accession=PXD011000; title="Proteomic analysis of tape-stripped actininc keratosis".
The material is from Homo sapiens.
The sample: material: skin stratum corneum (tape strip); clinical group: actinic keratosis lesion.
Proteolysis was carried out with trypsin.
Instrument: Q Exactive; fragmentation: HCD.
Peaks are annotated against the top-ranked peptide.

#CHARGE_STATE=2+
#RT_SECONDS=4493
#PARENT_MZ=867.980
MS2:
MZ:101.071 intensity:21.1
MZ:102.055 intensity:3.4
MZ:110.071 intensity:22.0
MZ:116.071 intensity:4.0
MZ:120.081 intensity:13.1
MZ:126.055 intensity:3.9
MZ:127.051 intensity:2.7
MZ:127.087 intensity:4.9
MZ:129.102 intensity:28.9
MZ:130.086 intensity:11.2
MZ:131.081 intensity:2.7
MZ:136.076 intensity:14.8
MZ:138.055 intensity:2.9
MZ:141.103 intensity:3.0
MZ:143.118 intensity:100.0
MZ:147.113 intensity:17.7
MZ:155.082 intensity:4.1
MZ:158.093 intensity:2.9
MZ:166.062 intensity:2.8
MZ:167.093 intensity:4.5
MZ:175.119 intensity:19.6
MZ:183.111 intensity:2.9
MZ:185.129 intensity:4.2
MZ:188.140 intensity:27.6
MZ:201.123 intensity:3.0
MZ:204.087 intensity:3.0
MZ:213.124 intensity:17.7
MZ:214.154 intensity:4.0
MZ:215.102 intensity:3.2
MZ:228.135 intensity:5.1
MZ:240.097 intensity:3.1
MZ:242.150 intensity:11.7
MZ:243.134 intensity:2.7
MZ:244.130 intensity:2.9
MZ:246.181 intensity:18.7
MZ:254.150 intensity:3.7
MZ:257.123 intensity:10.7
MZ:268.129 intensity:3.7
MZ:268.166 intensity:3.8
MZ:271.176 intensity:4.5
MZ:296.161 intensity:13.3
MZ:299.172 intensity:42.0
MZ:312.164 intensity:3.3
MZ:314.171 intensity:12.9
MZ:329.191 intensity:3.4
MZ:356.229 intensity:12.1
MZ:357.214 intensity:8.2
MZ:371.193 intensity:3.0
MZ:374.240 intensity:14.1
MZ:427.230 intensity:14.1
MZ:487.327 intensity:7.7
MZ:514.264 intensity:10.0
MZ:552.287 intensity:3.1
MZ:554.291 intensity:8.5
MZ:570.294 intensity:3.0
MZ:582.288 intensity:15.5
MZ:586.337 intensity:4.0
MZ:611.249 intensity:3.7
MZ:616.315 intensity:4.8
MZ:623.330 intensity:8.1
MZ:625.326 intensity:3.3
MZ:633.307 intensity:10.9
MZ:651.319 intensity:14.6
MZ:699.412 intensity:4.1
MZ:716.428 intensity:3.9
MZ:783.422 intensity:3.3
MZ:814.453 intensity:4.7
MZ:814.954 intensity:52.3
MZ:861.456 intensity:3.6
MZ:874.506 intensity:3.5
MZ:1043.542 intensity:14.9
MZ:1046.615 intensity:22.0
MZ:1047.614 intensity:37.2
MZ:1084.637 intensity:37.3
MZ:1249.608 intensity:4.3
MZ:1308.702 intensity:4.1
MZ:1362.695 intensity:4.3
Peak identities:
imm(Q)	101.071
imm(H)	110.071
y(1)-18	129.102
y(1)-17	130.086
a(1)	143.118
y(1)	147.113
internal-LS-18	183.111
internal-LS	201.123
internal-QI-28	214.154
internal-QV	228.135
internal-QI	242.150
y(2)	246.181
internal-QQ	257.123
a(2)	271.176
b(2)	299.172
y(3)-18	356.229
y(3)-17	357.214
y(3)	374.240
b(3)	427.230
y(4)	487.327
b(4)	514.264
b(10)-17^2	552.287
b(11)-17^2	616.315
a(5)	623.330
b(5)-18	633.307
b(5)	651.319
y(6)-17	699.412
y(6)	716.428
b(7)	861.456
y(8)	874.506
y(10)	1084.637
ID: [Carbamidomethyl]-LQQSHPLSATQIQVK (prob. 0.75)
Observed mass: 1733.945 Da